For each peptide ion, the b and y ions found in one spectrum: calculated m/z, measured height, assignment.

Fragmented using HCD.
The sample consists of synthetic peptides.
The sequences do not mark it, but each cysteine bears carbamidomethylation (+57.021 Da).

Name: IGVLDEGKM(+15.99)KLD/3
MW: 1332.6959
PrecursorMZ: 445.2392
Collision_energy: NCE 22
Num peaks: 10
171.11 60 b2+
247.13 10 y2+
270.18 20 b3+
354.19 30 y6++
418.71 30 y7++
476.23 40 y8++
532.77 170 y9++
544.29 50 b10++
582.30 230 y10++
610.81 999 y11++

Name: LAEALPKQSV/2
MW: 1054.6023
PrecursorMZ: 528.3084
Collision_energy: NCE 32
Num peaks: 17
118.09 50 y1+
185.13 430 b2+
205.12 80 y2+
279.67 50 y5++
314.17 200 b3+
333.18 100 y3+
336.21 40 y6++
385.21 200 b4+
461.27 90 y4+
498.29 30 b5+
558.32 999 y5+
671.41 160 y6+
742.45 90 y7+
851.50 30 b8+
871.49 100 y8+
938.53 20 b9+
942.53 80 y9+

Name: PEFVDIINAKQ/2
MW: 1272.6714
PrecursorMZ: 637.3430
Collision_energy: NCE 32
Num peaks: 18
147.08 180 y1+
227.10 999 b2+
275.17 260 y2+
346.21 120 y3+
374.17 569 b3+
460.25 260 y4+
473.24 120 b4+
573.34 180 y5+
588.27 330 b5+
686.42 90 y6+
701.35 160 b6+
801.45 210 y7+
814.43 50 b7+
900.51 120 y8+
928.48 20 b8+
999.51 40 b9+
1047.58 200 y9+
1176.63 70 y10+